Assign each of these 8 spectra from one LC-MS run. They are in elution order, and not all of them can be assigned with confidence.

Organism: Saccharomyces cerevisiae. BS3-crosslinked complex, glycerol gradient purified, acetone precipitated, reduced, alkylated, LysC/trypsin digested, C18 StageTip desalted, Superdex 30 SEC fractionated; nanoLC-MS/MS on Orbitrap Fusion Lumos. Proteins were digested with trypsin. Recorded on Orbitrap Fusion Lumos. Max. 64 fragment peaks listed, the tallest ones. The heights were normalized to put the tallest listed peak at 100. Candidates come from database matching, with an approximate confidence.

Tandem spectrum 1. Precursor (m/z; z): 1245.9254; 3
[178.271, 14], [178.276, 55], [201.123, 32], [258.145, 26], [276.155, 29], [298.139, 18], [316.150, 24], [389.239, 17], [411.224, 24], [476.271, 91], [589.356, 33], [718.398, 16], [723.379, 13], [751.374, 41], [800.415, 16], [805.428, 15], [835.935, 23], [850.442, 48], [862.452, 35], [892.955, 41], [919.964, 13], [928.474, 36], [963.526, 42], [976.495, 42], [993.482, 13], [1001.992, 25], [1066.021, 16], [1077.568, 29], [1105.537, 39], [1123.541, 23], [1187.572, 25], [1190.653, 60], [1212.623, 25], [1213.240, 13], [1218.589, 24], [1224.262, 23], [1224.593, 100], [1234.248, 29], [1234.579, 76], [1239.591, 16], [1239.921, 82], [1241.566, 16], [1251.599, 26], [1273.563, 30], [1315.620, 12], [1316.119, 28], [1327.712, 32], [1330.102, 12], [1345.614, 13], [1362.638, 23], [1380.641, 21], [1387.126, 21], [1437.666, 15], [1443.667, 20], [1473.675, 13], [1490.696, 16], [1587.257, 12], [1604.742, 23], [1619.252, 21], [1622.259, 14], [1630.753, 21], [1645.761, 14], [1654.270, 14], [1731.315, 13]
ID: DISIANHVINIHTGNANAM[Oxidation]QN[Deamidated]QQEENGSEISIEK
Conf.: more likely than not
Runners-up: DISIANHVINIHTGNANAM[Oxidation]Q[Deamidated]NQQEENGSEISIEK (less likely)
From protein: Minichromosome maintenance protein 5 (MCM5, P29496)
Protein's organism: Saccharomyces cerevisiae
Measured neutral mass: 3734.754 Da
Ions assigned, taking the likeliest candidate: 201.123 a2; 258.145 y2-H2O; 276.155 y2; 298.139 b3-H2O; 316.150 b3; 389.239 y3; 411.224 b4-H2O; 476.271 y4; 589.356 y5; 718.398 y6; 723.379 a7; 751.374 b7; 800.415 b15 2+; 805.428 y7; 835.935 b16 2+; 850.442 b8; 862.452 y8; 892.955 b17 2+; 919.964 b18-NH3 2+; 928.474 b18 2+; 963.526 b9; 976.495 y9; 993.482 b19-NH3 2+; 1001.992 b19 2+; 1066.021 b20 2+; 1077.568 b10; 1105.537 y10; 1123.541 b21 2+; 1187.572 b22 2+; 1190.653 b11; 1224.593 prec-CH4SO 3+; 1234.579 y11; 1239.921 prec-H2O 3+; 1241.566 y23-CH4SO 2+; 1251.599 b23 2+; 1273.563 y23 2+; 1316.119 b24 2+; 1327.712 b12; 1330.102 y24 2+; 1345.614 y12-NH3; 1362.638 y12; 1380.641 b25 2+; 1387.126 y25 2+; 1437.666 b26 2+; 1443.667 y26 2+; 1473.675 y13-NH3; 1490.696 y13; 1622.259 y30-CH4SO 2+; 1630.753 b30 2+; 1645.761 y30-NH3 2+; 1654.270 y30 2+

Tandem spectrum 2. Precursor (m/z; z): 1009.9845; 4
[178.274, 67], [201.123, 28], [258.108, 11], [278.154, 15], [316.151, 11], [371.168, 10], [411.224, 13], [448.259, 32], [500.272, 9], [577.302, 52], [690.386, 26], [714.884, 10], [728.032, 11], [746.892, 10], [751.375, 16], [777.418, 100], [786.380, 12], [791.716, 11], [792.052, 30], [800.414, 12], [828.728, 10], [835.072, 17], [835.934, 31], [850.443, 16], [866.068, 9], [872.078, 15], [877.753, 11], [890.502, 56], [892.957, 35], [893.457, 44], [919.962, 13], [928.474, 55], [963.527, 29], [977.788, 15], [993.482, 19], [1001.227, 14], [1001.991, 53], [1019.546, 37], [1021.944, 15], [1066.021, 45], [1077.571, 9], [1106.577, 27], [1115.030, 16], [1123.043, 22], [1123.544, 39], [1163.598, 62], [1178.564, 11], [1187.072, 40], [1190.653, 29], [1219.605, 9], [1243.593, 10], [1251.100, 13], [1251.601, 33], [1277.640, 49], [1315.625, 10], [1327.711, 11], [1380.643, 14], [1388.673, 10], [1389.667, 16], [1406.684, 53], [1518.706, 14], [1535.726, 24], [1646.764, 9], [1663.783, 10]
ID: DISIANHVINIHTGNANAM[Oxidation]QNQQEENGSEISIEK[Acetyl]MK selected as M+1
Conf.: almost certain
Molecular formula: C166H271N51O62S2
From protein: Minichromosome maintenance protein 5 (MCM5, P29496)
Protein's organism: Saccharomyces cerevisiae
Measured neutral mass: 4035.909 Da (M+1 peak)
Order not shown by the fragments: D1-S3, I4-A5, N6-H7, G14-N15, M35-K36
Ions assigned: 201.123 a2; 258.108 internal QE; 278.154 y2; 316.151 b3; 371.168 internal QNQ; 411.224 b4-H2O; 448.259 y3; 500.272 b5; 577.302 y4; 690.386 y5; 714.884 b13 2+; 751.375 b7; 777.418 y6; 791.716 b22 3+; 792.052 b22 3+ M+1; 800.414 b15 2+; 835.934 b16 2+; 850.443 b8; 890.502 y7; 892.957 b17 2+; 893.457 b17 2+ M+1; 919.962 b18-NH3 2+; 928.474 b18 2+; 963.527 b9; 993.482 b19-NH3 2+; 1001.991 b19 2+; 1019.546 y8; 1066.021 b20 2+; 1077.571 b10; 1106.577 y9; 1123.043 b21 2+; 1123.544 b21 2+ M+1; 1163.598 y10; 1178.564 b22-NH3 2+; 1187.072 b22 2+; 1190.653 b11; 1251.100 b23 2+; 1251.601 b23 2+ M+1; 1277.640 y11; 1315.625 b24 2+; 1327.711 b12; 1388.673 y12-H2O; 1389.667 y12-NH3; 1406.684 y12; 1518.706 y13-NH3; 1535.726 y13; 1646.764 y14-NH3; 1663.783 y14

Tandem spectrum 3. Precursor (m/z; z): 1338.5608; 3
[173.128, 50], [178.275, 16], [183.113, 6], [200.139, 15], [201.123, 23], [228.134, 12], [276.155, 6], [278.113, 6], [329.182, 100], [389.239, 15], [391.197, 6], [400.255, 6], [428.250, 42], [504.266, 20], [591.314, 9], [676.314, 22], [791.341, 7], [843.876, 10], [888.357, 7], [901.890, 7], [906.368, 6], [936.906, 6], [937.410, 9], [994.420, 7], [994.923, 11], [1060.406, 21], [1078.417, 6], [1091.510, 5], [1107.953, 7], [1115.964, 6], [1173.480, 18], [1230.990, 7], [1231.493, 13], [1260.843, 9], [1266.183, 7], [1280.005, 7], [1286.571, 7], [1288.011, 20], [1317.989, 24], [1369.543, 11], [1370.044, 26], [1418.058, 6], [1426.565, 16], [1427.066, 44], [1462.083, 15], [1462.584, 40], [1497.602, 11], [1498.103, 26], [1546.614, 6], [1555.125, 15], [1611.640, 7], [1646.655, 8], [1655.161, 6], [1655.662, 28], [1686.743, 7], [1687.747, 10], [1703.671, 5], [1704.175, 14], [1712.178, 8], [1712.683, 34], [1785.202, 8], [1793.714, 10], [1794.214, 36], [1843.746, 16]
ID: not identified
Measured neutral mass: 4012.661 Da

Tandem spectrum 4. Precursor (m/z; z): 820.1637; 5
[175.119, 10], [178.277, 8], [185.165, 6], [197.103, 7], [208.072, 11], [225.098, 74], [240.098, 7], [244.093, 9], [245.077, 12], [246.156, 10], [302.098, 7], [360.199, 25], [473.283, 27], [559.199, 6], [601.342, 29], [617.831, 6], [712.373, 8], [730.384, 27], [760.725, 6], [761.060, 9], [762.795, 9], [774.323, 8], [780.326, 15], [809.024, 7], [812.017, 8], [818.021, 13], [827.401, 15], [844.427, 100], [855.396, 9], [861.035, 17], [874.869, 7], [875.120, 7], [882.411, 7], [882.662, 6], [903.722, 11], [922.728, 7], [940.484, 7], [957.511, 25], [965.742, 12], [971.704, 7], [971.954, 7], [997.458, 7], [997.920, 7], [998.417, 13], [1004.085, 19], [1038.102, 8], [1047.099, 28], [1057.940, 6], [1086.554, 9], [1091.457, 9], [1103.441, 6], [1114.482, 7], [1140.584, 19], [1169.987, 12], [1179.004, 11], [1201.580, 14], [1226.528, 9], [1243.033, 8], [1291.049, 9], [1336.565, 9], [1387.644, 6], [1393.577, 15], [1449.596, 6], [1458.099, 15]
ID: SHPENDEDREGEELKN[Deamidated]NGESAIEQGEDEINEQLNAR selected as M+1
Conf.: highly likely
Molecular formula: C163H255N51O73
From protein: DNA replication licensing factor MCM2 (MCM2, P29469)
Protein's organism: Saccharomyces cerevisiae
Measured neutral mass: 4095.782 Da (M+1 peak)
Order not shown by the fragments: S1-H2, P3-E13, L14-N17, G18-A21
Ions assigned: 175.119 y1; 197.103 a2; 225.098 b2; 244.093 internal EN; 245.077 internal DE; 246.156 y2; 302.098 internal GED; 360.199 y3; 473.283 y4; 601.342 y5; 712.373 y6-H2O; 730.384 y6; 762.795 b13 2+; 780.326 b21 3+; 818.021 b22 3+; 827.401 y7-NH3; 844.427 y7; 861.035 b23 3+; 874.869 b15-NH3 2+; 903.722 b24 3+; 922.728 b25 3+; 940.484 y8-NH3; 957.511 y8; 965.742 b26 3+; 997.920 b17 2+; 998.417 b17 2+ M+1; 1004.085 b27 3+; 1047.099 b28 3+; 1086.554 y9; 1169.987 b21 2+; 1201.580 y10; 1226.528 b22 2+; 1291.049 b23 2+; 1387.644 y12

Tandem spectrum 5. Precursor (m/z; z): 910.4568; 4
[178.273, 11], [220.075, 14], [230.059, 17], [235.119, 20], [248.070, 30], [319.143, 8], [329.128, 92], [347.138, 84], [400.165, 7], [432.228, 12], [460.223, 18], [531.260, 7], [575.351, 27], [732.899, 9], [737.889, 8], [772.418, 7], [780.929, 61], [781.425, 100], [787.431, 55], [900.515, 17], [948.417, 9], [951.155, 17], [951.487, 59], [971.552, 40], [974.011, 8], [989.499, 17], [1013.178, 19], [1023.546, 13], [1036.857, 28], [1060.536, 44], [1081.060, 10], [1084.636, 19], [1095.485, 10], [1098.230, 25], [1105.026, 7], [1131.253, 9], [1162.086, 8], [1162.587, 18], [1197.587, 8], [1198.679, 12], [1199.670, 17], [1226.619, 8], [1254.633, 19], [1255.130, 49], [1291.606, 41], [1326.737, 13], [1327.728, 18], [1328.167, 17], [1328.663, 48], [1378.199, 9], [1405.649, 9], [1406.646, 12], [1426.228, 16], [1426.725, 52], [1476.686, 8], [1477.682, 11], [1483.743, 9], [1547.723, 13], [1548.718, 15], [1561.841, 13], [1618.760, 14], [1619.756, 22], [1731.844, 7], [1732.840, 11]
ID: C[Carbamidomethyl]SVIAAANPVFGQYDVNRDPHQN[Deamidated]IALPDSLLSR
Conf.: about even
Runners-up: C[Carbamidomethyl]SVIAAANPVFGQYDVNRDPHQ[Deamidated]NIALPDSLLSR (less likely); C[Carbamidomethyl]SVIAAANPVFGQYDVN[Deamidated]RDPHQNIALPDSLLSR (less likely)
From protein: DNA replication licensing factor MCM3 (MCM3, P24279)
Protein's organism: Saccharomyces cerevisiae
Measured neutral mass: 3637.798 Da
Ions assigned, taking the likeliest candidate: 220.075 a2; 230.059 b2-H2O; 235.119 internal PH; 248.070 b2; 319.143 a3; 329.128 b3-H2O; 347.138 b3; 432.228 a4; 460.223 b4; 531.260 b5; 575.351 y5; 732.899 y13 2+; 772.418 y14-H2O 2+; 781.425 y14 2+; 787.431 y7; 900.515 y8; 951.487 y25 3+; 971.552 y9; 974.011 y17 2+; 989.499 y26 3+; 1013.178 y27 3+; 1023.546 y18 2+; 1036.857 y28 3+; 1060.536 y29 3+; 1081.060 y19 2+; 1084.636 y10; 1098.230 y30 3+; 1131.253 y31 3+; 1162.587 y20 2+; 1199.670 y11; 1226.619 y21 2+; 1255.130 y22 2+; 1327.728 y12; 1328.663 y23 2+; 1378.199 y24 2+; 1426.725 y25 2+; 1483.743 y26 2+; 1561.841 y14; 1732.840 b32 2+

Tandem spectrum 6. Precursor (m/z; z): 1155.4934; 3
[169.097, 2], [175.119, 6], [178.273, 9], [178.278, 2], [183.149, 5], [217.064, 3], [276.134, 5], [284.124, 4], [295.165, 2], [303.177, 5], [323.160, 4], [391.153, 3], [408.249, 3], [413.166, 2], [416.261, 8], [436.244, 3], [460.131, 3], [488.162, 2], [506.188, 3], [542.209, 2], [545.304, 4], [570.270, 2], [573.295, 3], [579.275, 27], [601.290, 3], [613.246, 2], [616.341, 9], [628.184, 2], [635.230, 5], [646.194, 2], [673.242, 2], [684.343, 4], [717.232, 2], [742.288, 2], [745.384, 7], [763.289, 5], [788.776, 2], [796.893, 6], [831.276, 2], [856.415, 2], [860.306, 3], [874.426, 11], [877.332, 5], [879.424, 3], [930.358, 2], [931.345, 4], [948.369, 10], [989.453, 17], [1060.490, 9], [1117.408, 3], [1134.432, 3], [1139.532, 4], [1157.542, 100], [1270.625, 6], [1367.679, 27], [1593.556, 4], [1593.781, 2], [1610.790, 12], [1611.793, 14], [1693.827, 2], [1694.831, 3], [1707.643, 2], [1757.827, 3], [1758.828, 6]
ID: FQDDEQNAGEDDNDIM[Oxidation]SPLPADEEAELQR[Deamidated]R
Conf.: more likely than not
Measured neutral mass: 3463.458 Da
Ions assigned: 175.119 y1; 276.134 b2; 506.188 b4; 635.230 b5; 763.289 b6; 860.306 b7-NH3; 877.332 b7; 930.358 b8-H2O; 931.345 b8-NH3; 948.369 b8; 1117.408 b10-NH3; 1134.432 b10; 1593.556 b14; 1593.781 y14-H2O; 1611.793 y14; 1694.831 y15-CH4SO; 1758.828 y15

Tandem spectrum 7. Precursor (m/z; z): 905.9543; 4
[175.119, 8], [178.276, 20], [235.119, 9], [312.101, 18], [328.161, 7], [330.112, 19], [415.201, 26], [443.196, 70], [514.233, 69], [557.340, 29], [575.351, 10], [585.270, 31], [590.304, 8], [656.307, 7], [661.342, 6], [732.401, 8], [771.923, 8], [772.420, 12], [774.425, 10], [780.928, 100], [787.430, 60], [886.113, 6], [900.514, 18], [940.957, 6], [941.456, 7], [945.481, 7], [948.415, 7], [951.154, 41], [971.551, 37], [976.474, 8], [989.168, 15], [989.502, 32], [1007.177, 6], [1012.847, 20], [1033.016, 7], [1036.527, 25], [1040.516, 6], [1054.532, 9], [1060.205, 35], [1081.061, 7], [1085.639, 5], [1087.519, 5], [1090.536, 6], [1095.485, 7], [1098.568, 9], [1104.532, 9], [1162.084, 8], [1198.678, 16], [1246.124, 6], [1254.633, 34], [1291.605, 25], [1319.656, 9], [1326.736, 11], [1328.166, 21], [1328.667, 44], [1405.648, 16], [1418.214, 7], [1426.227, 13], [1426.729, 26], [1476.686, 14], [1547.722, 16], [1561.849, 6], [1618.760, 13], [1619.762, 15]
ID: C[Pyro-carbamidomethyl]SVIAAANPVFGQYDVNRDPHQNIALPDSLLSR
Conf.: more likely than not
Measured neutral mass: 3619.788 Da
Ions assigned: 175.119 y1; 235.119 internal PH; 312.101 b3-H2O; 328.161 internal AAAN; 330.112 b3; 415.201 a4; 443.196 b4; 514.233 b5; 557.340 y5-H2O; 575.351 y5; 585.270 b6; 590.304 internal PHQNI; 656.307 b7; 661.342 internal PHQNIA; 732.401 y13 2+; 771.923 y14-H2O 2+; 772.420 y14-NH3 2+; 780.928 y14 2+; 787.430 y7; 900.514 y8; 951.154 y25 3+; 971.551 y9; 989.168 y26 3+; 989.502 y26 3+ M+1; 1012.847 y27 3+; 1036.527 y28 3+; 1060.205 y29 3+; 1162.084 y20 2+; 1198.678 y11; 1246.124 y22-NH3 2+; 1254.633 y22 2+; 1319.656 y23-NH3 2+; 1326.736 y12; 1328.166 y23 2+; 1328.667 y23 2+ M+1; 1426.227 y25 2+; 1426.729 y25 2+ M+1

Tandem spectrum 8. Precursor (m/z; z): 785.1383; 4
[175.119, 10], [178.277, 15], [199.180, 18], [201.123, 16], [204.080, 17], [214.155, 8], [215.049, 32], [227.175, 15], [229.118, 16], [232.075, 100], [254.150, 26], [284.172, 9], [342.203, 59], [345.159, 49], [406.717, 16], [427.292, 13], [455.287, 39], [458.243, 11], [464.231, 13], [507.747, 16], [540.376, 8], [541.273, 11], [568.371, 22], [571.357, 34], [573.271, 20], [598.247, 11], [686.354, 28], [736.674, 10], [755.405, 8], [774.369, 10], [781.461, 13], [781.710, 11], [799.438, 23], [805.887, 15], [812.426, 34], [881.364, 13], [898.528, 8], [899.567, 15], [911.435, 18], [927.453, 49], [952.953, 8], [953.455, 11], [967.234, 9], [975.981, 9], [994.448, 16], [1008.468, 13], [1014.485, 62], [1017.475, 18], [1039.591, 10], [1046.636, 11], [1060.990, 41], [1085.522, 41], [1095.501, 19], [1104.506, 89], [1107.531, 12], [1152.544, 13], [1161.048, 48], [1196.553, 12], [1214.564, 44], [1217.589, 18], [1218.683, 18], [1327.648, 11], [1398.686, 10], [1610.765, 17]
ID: AC[Carbamidomethyl]ILDILLSSETPNPDAIEASN[Deamidated]GTIQEHK
Conf.: almost certain
Molecular formula: C133H217N35O50S
From protein: DNA replication regulator SLD3 (SLD3, P53135)
Protein's organism: Saccharomyces cerevisiae
Measured neutral mass: 3136.524 Da
Order not shown by the fragments: A1-C2, L8-T12, P13-N14, P15-D16, T24-I25, Q26-E27, H28-K29
Ions assigned: 199.180 internal IL-CO; 201.123 internal LS; 204.080 a2; 227.175 internal IL; 229.118 internal LD; 232.075 b2; 284.172 y2; 342.203 internal ILD; 345.159 b3; 406.717 y7 2+; 427.292 internal ILLS; 455.287 internal ILDI; 458.243 b4; 464.231 y8 2+; 507.747 y9 2+; 541.273 y4; 573.271 b5; 686.354 b6; 755.405 y6; 799.438 b7; 805.887 y15 2+; 812.426 y7; 911.435 y17 2+; 927.453 y8; 952.953 y18-H2O 2+; 953.455 y18-H2O 2+ M+1; 1014.485 y9; 1017.475 y19-H2O 2+; 1060.990 y20-H2O 2+; 1085.522 y10; 1104.506 y21-H2O 2+; 1161.048 y22-H2O 2+; 1196.553 y11-H2O; 1214.564 y11; 1217.589 y23-H2O 2+; 1327.648 y12; 1398.686 y13; 1610.765 y15